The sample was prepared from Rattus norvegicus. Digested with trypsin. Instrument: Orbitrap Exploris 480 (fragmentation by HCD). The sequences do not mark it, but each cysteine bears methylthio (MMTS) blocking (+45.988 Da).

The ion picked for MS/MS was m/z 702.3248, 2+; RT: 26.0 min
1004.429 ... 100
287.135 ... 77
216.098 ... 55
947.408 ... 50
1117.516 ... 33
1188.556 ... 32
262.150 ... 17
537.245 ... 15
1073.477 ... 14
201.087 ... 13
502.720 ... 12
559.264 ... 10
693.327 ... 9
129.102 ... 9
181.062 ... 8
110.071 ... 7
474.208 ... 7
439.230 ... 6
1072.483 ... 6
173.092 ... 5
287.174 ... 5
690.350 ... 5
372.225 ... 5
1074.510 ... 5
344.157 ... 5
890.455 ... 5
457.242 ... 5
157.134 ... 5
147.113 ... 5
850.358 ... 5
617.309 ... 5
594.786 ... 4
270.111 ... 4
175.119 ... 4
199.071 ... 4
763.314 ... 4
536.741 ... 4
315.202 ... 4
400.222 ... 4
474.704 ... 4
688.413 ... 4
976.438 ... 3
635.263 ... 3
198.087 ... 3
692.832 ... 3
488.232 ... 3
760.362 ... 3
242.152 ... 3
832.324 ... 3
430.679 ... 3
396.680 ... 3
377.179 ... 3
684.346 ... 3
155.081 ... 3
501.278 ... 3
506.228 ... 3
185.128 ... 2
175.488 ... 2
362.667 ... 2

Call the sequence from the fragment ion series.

The neutral mass calculated from the precursor m/z 702.3248 and charge 2+ is 1402.635 Da.

y ladder, starting at 19.018 for water plus a proton, read from the C-terminus:
y1 175.119: +156.101 = R
y2 262.150: +87.031 = S
y3 377.179: +115.029 = D
y4 506.228: +129.049 = E
y5 635.263: +129.035 = E
y6 763.314: +128.051 = Q
y7 850.358: +87.044 = S
y8 947.408: +97.050 = P
y9 1004.429: +57.021 = G
y10 1117.516: +113.087 = L/I
y11 1188.556: +71.040 = A
Final y -> MH+: 215.09 = a gap that could be N + T, or Q + S

b series, read from the N-terminus, starting from a proton (1.007):
b2 216.098: +215.091 = a gap that could be N + T, or Q + S
b3 287.135: +71.037 = A
b4 400.222: +113.087 = L/I
b5 457.242: +57.020 = G

From these steps alone: {215.091}ALGPSQEEDSR. Any L could be I.

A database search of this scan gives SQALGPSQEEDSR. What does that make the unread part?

215.091 = SQ (calculated 215.091)
Whole peptide: calculated 1402.632 Da, measured 1402.635.

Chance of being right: 0.99
Interpreted peaks: 175.119: y1; 262.150: y2; 377.179: y3; 506.228: y4; 635.263: y5; 763.314: y6; 850.358: y7; 947.408: y8; 474.208: y8²⁺; 1004.429: y9; 502.720: y9²⁺; 1117.516: y10; 559.264: y10²⁺; 1188.556: y11; 594.786: y11²⁺; 216.098: b2; 287.135: b3; 400.222: b4; 457.242: b5; 198.087: b2-H2O; 199.071: b2-NH3; 270.111: b3-NH3; 439.230: b5-H2O; 372.225: a4; 693.327: prec-H2O²⁺; 155.081: GP internal; 157.134: AL-CO internal; 185.128: AL internal; 242.152: ALG internal